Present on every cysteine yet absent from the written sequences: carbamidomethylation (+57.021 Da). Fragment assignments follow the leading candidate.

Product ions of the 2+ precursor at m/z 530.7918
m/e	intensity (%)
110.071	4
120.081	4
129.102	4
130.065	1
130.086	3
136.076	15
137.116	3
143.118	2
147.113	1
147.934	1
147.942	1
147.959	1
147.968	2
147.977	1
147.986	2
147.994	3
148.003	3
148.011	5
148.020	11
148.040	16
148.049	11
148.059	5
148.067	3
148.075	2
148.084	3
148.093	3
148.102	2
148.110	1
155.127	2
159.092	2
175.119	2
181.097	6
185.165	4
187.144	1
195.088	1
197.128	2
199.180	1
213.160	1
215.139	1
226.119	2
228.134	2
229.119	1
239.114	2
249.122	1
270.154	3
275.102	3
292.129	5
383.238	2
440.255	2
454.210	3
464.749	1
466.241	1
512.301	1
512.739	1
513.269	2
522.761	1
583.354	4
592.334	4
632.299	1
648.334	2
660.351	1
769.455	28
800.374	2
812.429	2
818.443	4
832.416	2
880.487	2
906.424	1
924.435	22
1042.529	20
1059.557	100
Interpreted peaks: 136.076 immonium Y; 137.116 y1-H2O; 155.127 y1; 270.154 y2; 275.102 b2-NH3; 292.129 b2; 383.238 y3; 440.255 y8-H2O^2+; 583.354 y5; 769.455 y7; 880.487 y8-NH3
Peptide candidates: {"YQSVSLLDK(+8.01)": 0.99}
Chemical formula: C41[13C]6H77N9[15N]2O16; Protein's organism: Homo sapiens; Neutral mass: 1059.569 Da; Order not fixed by the main ion series: Y1-Q2, S3-V4, S5-L6

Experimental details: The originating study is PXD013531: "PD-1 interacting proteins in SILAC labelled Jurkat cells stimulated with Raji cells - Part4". The sample under study is from Homo sapiens. Conditions of this sample: strain: Jurkat T cells with heavy-labelled Raji B cells; material: PD-1-OST affinity-purified complexes from cell lysate; extract: Strep-Tactin affinity purification. The digestion used trypsin. The instrument was Orbitrap Fusion Lumos. Charge deconvolution was applied to those fragments whose charge was readable.